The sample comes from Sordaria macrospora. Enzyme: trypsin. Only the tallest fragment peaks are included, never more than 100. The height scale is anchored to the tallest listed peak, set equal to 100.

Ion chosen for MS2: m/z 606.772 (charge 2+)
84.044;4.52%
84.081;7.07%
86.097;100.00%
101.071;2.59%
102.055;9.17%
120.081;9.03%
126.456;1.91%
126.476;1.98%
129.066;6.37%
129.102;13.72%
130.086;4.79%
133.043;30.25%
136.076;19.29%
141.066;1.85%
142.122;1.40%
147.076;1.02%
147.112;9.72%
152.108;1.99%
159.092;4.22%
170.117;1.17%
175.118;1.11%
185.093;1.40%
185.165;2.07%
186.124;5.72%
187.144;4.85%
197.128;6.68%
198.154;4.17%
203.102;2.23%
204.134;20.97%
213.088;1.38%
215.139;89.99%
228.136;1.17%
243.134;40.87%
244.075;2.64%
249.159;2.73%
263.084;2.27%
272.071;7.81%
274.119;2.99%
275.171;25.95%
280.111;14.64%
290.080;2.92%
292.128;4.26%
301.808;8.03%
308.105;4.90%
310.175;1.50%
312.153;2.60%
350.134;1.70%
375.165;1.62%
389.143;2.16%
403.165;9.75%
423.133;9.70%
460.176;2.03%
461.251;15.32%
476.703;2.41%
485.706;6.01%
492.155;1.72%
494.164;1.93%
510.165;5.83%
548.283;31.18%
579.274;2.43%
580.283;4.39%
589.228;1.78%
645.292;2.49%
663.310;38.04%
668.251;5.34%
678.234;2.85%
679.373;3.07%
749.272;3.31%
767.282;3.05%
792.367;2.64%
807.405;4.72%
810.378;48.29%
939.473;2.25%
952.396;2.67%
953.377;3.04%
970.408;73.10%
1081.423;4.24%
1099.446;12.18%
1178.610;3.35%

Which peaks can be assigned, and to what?
147.11 [y1 +K], 204.13 [y2 +G], 275.17 [y3 +A], 461.25 [y4 +W], 548.28 [y5 +S], 663.31 [y6 +D], 810.38 [y7 +F], 970.41 [y8 +C[Carbamidomethyl]], 485.71 [y8^2+], 1099.45 [y9 +E], 243.13 [b2 +LE], 403.17 [b3 +C[Carbamidomethyl]], 129.10 [y1-H2O], 130.09 [y1-NH3], 186.12 [y2-H2O], 792.37 [y7-H2O], 952.40 [y8-H2O], 953.38 [y8-NH3], 476.70 [y8-H2O^2+], 215.14 [a2], 101.07 [internal AG-CO], 129.07 [internal AG], 272.07 [internal EC[Carbamidomethyl]-H2O], 274.12 [internal SW], 280.11 [internal C[Carbamidomethyl]F-CO], 290.08 [internal EC[Carbamidomethyl]], 308.11 [internal C[Carbamidomethyl]F], 350.13 [internal FDS], 389.14 [internal DSW], 423.13 [internal C[Carbamidomethyl]FD], 510.17 [internal C[Carbamidomethyl]FDS], 84.04 [imm(E-H2O)], 84.08 [imm(K-NH3)], 86.10 [imm(L/I)], 102.06 [imm(E)], 120.08 [imm(F)], 133.04 [imm(C(cam))], 159.09 [imm(W)]

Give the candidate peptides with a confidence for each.
#1 LEC[Carbamidomethyl]FDSWAGK (99%)

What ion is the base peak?
m/z 86.097, ion imm(L/I), the immonium ion of leucine or isoleucine.

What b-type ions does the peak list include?
b2 and b3.

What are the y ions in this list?
y1, y2, y3, y4, y5, y6, y7, y8 and y9.